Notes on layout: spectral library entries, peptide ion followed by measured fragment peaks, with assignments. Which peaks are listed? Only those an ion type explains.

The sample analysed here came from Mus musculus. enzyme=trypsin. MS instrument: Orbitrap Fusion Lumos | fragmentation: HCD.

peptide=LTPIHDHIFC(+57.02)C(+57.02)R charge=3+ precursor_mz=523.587
m/z: 120.0803; Int: 47 "immonium F"
m/z: 175.1186; Int: 7 "y1+"
m/z: 183.1487; Int: 29 "internal PI-CO"
m/z: 187.1438; Int: 45 "a2+"
m/z: 211.1443; Int: 5 "internal PI"
m/z: 215.1391; Int: 20 "b2+"
m/z: 223.1556; Int: 5 "internal IH-CO"
m/z: 251.1508; Int: 7 "internal IH"
m/z: 253.0930; Int: 36 "internal HD"
m/z: 318.1231; Int: 3 "y2-NH3+"
m/z: 335.1514; Int: 4 "y2+"
m/z: 390.1536; Int: 4 "internal HDH"
m/z: 446.7001; Int: 11 "y6++"
m/z: 452.2106; Int: 22 "y10+++"
m/z: 463.2304; Int: 14 "internal PIHD"
m/z: 478.1526; Int: 3 "y3-NH3+"
m/z: 495.1837; Int: 24 "y3+"
m/z: 503.2359; Int: 8 "internal IHDH"
m/z: 504.2132; Int: 14 "y7++"
m/z: 563.7374; Int: 13 "y8-H2O++"
m/z: 572.7434; Int: 100 "y8++"
m/z: 600.2895; Int: 21 "internal PIHDH"
m/z: 620.2833; Int: 3 "y9-H2O++"
m/z: 629.2853; Int: 39 "y9++"
m/z: 642.2497; Int: 72 "y4+"
m/z: 668.8110; Int: 5 "y10-H2O++"
m/z: 669.3004; Int: 3 "y10-NH3++"
m/z: 677.8114; Int: 75 "y10++"
m/z: 728.3374; Int: 10 "y11++"
m/z: 755.3340; Int: 40 "y5+"
m/z: 892.3892; Int: 67 "y6+"
m/z: 990.3971; Int: 3 "y7-NH3+"
m/z: 1007.4145; Int: 55 "y7+"
Confidence: secure

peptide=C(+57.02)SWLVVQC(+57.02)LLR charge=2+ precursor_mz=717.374
m/z: 133.0427; Int: 5 "a1+"
m/z: 159.0915; Int: 28 "immonium W"
m/z: 175.1188; Int: 8 "y1+"
m/z: 185.1650; Int: 1 "internal LV-CO"
m/z: 213.1599; Int: 2 "internal LV"
m/z: 220.0751; Int: 12 "a2+"
m/z: 228.1336; Int: 1 "internal VQ"
m/z: 230.0602; Int: 7 "b2-H2O+"
m/z: 246.1247; Int: 2 "internal SW-CO"
m/z: 248.0703; Int: 20 "b2+"
m/z: 272.1765; Int: 7 "internal WL-CO"
m/z: 274.1204; Int: 6 "internal SW"
m/z: 288.2033; Int: 4 "y2+"
m/z: 300.1707; Int: 6 "internal WL"
m/z: 387.2046; Int: 5 "internal SWL"
m/z: 399.2389; Int: 2 "internal WLV"
m/z: 401.2881; Int: 3 "y3+"
m/z: 402.1829; Int: 1 "internal QC(+57.02)L"
m/z: 406.1570; Int: 5 "a3+"
m/z: 416.1406; Int: 31 "b3-H2O+"
m/z: 434.1508; Int: 38 "b3+"
m/z: 486.2737; Int: 2 "internal SWLV"
m/z: 501.2500; Int: 2 "internal VQC(+57.02)L"
m/z: 519.2422; Int: 5 "a4+"
m/z: 529.2253; Int: 6 "b4-H2O+"
m/z: 544.2922; Int: 2 "y4-NH3+"
m/z: 547.2349; Int: 9 "b4+"
m/z: 561.3199; Int: 10 "y4+"
m/z: 585.3318; Int: 2 "y9-NH3++"
m/z: 618.3077; Int: 2 "a5+"
m/z: 628.2953; Int: 2 "b5-H2O+"
m/z: 646.3072; Int: 3 "b5+"
m/z: 672.3536; Int: 4 "y5-NH3+"
m/z: 689.3777; Int: 31 "y5+"
m/z: 771.4258; Int: 2 "y6-NH3+"
m/z: 788.4471; Int: 81 "y6+"
m/z: 870.4859; Int: 2 "y7-NH3+"
m/z: 887.5129; Int: 100 "y7+"
m/z: 983.5612; Int: 2 "y8-NH3+"
m/z: 1000.5957; Int: 69 "y8+"
m/z: 1186.6749; Int: 34 "y9+"
m/z: 1273.7054; Int: 8 "y10+"
Confidence: secure

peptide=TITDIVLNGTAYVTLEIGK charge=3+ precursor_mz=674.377
m/z: 129.1020; Int: 5 "y1-H2O+"
m/z: 136.0753; Int: 35 "immonium Y"
m/z: 147.1130; Int: 5 "y1+"
m/z: 187.1438; Int: 100 "a2+"
m/z: 197.1287; Int: 5 "b2-H2O+"
m/z: 204.1339; Int: 14 "y2+"
m/z: 215.1386; Int: 40 "b2+"
m/z: 300.1554; Int: 4 "internal EIG"
m/z: 316.1866; Int: 4 "b3+"
m/z: 317.2183; Int: 15 "y3+"
m/z: 322.1873; Int: 8 "y6-NH3++"
m/z: 328.1882; Int: 5 "internal DIV"
m/z: 330.1657; Int: 23 "internal ITD"
m/z: 344.1798; Int: 9 "internal TLE"
m/z: 429.2298; Int: 16 "y4-NH3+"
m/z: 431.2130; Int: 14 "b4+"
m/z: 446.2608; Int: 12 "y4+"
m/z: 516.3013; Int: 4 "a5+"
m/z: 526.2833; Int: 8 "b5-H2O+"
m/z: 544.2921; Int: 9 "b5+"
m/z: 559.3427; Int: 13 "y5+"
m/z: 624.3295; Int: 6 "y12-H2O++"
m/z: 625.3498; Int: 14 "b6-H2O+"
m/z: 643.3619; Int: 12 "b6+"
m/z: 660.3898; Int: 45 "y6+"
m/z: 756.4390; Int: 5 "b7+"
m/z: 759.4570; Int: 30 "y7+"
m/z: 922.5148; Int: 32 "y8+"
m/z: 993.5453; Int: 20 "y9+"
m/z: 1081.5673; Int: 15 "b11-H2O+"
m/z: 1133.6204; Int: 4 "y11-H2O+"
m/z: 1151.6274; Int: 6 "y11+"
m/z: 1248.6581; Int: 6 "y12-NH3+"
m/z: 1361.7224; Int: 5 "b13+"
Confidence: secure

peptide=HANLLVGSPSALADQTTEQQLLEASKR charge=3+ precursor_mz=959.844
m/z: 167.0810; Int: 13 "internal SP-H2O"
m/z: 175.1186; Int: 32 "y1+"
m/z: 181.1084; Int: 27 "a2+"
m/z: 185.0919; Int: 14 "internal SP"
m/z: 185.1268; Int: 7 "internal AL"
m/z: 209.1036; Int: 69 "b2+"
m/z: 228.1345; Int: 8 "internal NL"
m/z: 238.1184; Int: 22 "internal PSA-H2O"
m/z: 256.1292; Int: 14 "internal PSA"
m/z: 299.1717; Int: 9 "internal ANL"
m/z: 303.2133; Int: 10 "y2+"
m/z: 305.1370; Int: 28 "b3-H2O+"
m/z: 323.1475; Int: 38 "b3+"
m/z: 341.2184; Int: 14 "internal NLL"
m/z: 369.2159; Int: 9 "internal PSAL"
m/z: 390.2464; Int: 26 "y3+"
m/z: 396.7265; Int: 7 "b8++"
m/z: 408.2357; Int: 22 "a4+"
m/z: 412.2559; Int: 8 "internal ANLL"
m/z: 436.2327; Int: 65 "b4+"
m/z: 461.2846; Int: 57 "y4+"
m/z: 479.7616; Int: 17 "b10-H2O++"
m/z: 488.7653; Int: 8 "b10++"
m/z: 515.2774; Int: 17 "b11-H2O++"
m/z: 521.3201; Int: 24 "a5+"
m/z: 549.3168; Int: 78 "b5+"
m/z: 572.3107; Int: 13 "y5-H2O+"
m/z: 590.3279; Int: 60 "y5+"
m/z: 620.3893; Int: 14 "a6+"
m/z: 631.3553; Int: 7 "b6-NH3+"
m/z: 648.3847; Int: 86 "b6+"
m/z: 703.4114; Int: 68 "y6+"
m/z: 705.4088; Int: 25 "b7+"
m/z: 757.3986; Int: 7 "y13-H2O++"
m/z: 757.8940; Int: 8 "y13-NH3++"
m/z: 766.3979; Int: 9 "y13++"
m/z: 774.4231; Int: 36 "b8-H2O+"
m/z: 792.4406; Int: 90 "b8+"
m/z: 816.4952; Int: 61 "y7+"
m/z: 927.5262; Int: 15 "y8-NH3+"
m/z: 944.5513; Int: 64 "y8+"
m/z: 976.5159; Int: 14 "b10+"
m/z: 1029.5527; Int: 25 "b11-H2O+"
m/z: 1043.5442; Int: 24 "y19++"
m/z: 1047.5594; Int: 63 "b11+"
m/z: 1054.6067; Int: 7 "y9-H2O+"
m/z: 1055.5872; Int: 21 "y9-NH3+"
m/z: 1072.6128; Int: 80 "y9+"
m/z: 1115.5696; Int: 15 "y21++"
m/z: 1160.6340; Int: 36 "b12+"
m/z: 1165.0857; Int: 12 "y22++"
m/z: 1183.6406; Int: 10 "y10-H2O+"
m/z: 1184.6356; Int: 12 "y10-NH3+"
m/z: 1201.6553; Int: 67 "y10+"
m/z: 1221.6487; Int: 12 "y23++"
m/z: 1231.6781; Int: 28 "b13+"
m/z: 1284.6917; Int: 7 "y11-H2O+"
m/z: 1285.6686; Int: 11 "y11-NH3+"
m/z: 1302.7001; Int: 100 "y11+"
m/z: 1346.6908; Int: 25 "b14+"
m/z: 1385.7307; Int: 10 "y12-H2O+"
m/z: 1403.7504; Int: 84 "y12+"
m/z: 1474.7682; Int: 9 "b15+"
m/z: 1513.7996; Int: 10 "y13-H2O+"
m/z: 1514.7861; Int: 31 "y13-NH3+"
m/z: 1531.8154; Int: 50 "y13+"
m/z: 1575.7891; Int: 8 "b16+"
m/z: 1628.8315; Int: 8 "y14-H2O+"
m/z: 1629.8064; Int: 11 "y14-NH3+"
m/z: 1646.8271; Int: 69 "y14+"
m/z: 1699.8650; Int: 7 "y15-H2O+"
m/z: 1700.8501; Int: 9 "y15-NH3+"
m/z: 1717.8656; Int: 69 "y15+"
m/z: 1830.9633; Int: 22 "y16+"
m/z: 1902.0022; Int: 8 "y17+"
Confidence: secure

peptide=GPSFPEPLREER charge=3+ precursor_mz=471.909
m/z: 120.0807; Int: 17 "immonium F"
m/z: 127.0865; Int: 26 "a2+"
m/z: 155.0815; Int: 16 "b2+"
m/z: 157.0983; Int: 3 "internal PS-CO"
m/z: 158.0929; Int: 2 "y1-NH3+"
m/z: 167.0824; Int: 2 "internal PS-H2O"
m/z: 175.1191; Int: 18 "y1+"
m/z: 185.0926; Int: 2 "internal PS"
m/z: 199.1079; Int: 10 "internal PE-CO"
m/z: 207.1132; Int: 16 "internal SF-CO"
m/z: 224.1034; Int: 9 "b3-H2O+"
m/z: 227.1029; Int: 9 "internal PE"
m/z: 235.1089; Int: 3 "internal SF"
m/z: 242.1143; Int: 11 "b3+"
m/z: 245.1280; Int: 2 "internal FP"
m/z: 304.1626; Int: 19 "y2+"
m/z: 343.1821; Int: 5 "y5-NH3++"
m/z: 391.7131; Int: 7 "y6-NH3++"
m/z: 400.2269; Int: 38 "y6++"
m/z: 433.2108; Int: 2 "y3+"
m/z: 464.7479; Int: 5 "y7++"
m/z: 504.7614; Int: 8 "y8-NH3++"
m/z: 513.2738; Int: 100 "y8++"
m/z: 572.2842; Int: 2 "y4-NH3+"
m/z: 578.2999; Int: 4 "y9-NH3++"
m/z: 586.8074; Int: 26 "y9++"
m/z: 621.3186; Int: 5 "y10-H2O++"
m/z: 625.3339; Int: 2 "internal PLREE"
m/z: 630.3259; Int: 79 "y10++"
m/z: 685.3586; Int: 3 "y5-NH3+"
m/z: 782.4151; Int: 21 "y6-NH3+"
m/z: 799.4412; Int: 5 "y6+"
m/z: 911.4579; Int: 4 "y7-NH3+"
m/z: 928.4863; Int: 5 "y7+"
m/z: 1008.5042; Int: 7 "y8-NH3+"
Confidence: secure

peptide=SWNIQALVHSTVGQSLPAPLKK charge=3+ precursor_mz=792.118
m/z: 129.1019; Int: 29 "y1-H2O+"
m/z: 147.1124; Int: 19 "y1+"
m/z: 159.0915; Int: 23 "immonium W"
m/z: 246.1241; Int: 88 "a2+"
m/z: 274.1194; Int: 100 "b2+"
m/z: 275.2072; Int: 12 "y2+"
m/z: 313.1870; Int: 13 "internal IQA"
m/z: 339.2403; Int: 23 "internal PLK"
m/z: 360.1658; Int: 12 "a3+"
m/z: 379.2310; Int: 9 "internal LPAP"
m/z: 388.1636; Int: 48 "b3+"
m/z: 485.3453; Int: 51 "y4+"
m/z: 501.2487; Int: 17 "b4+"
m/z: 507.3321; Int: 9 "internal PAPLK"
m/z: 653.4370; Int: 80 "y6+"
m/z: 731.9254; Int: 21 "y14++"
m/z: 766.5159; Int: 11 "y7+"
m/z: 781.4456; Int: 10 "y15++"
m/z: 838.0043; Int: 9 "y16++"
m/z: 838.5009; Int: 11 "y16++ 13C"
m/z: 853.5457; Int: 19 "y8+"
m/z: 873.5178; Int: 20 "y17++"
m/z: 874.0204; Int: 25 "y17++ 13C"
m/z: 928.5369; Int: 14 "y18-H2O++"
m/z: 929.0405; Int: 35 "y18-NH3++"
m/z: 937.5479; Int: 24 "y18++"
m/z: 938.0509; Int: 33 "y18++ 13C"
m/z: 994.0842; Int: 16 "y19++"
m/z: 1038.6295; Int: 36 "y10+"
m/z: 1042.5890; Int: 16 "y20-NH3++"
m/z: 1051.1086; Int: 41 "y20++"
m/z: 1051.6106; Int: 73 "y20++ 13C"
m/z: 1137.6819; Int: 13 "y11+"
m/z: 1325.7788; Int: 31 "y13+"
m/z: 1462.8214; Int: 38 "y14+"
m/z: 1561.8947; Int: 10 "y15+"
Confidence: probable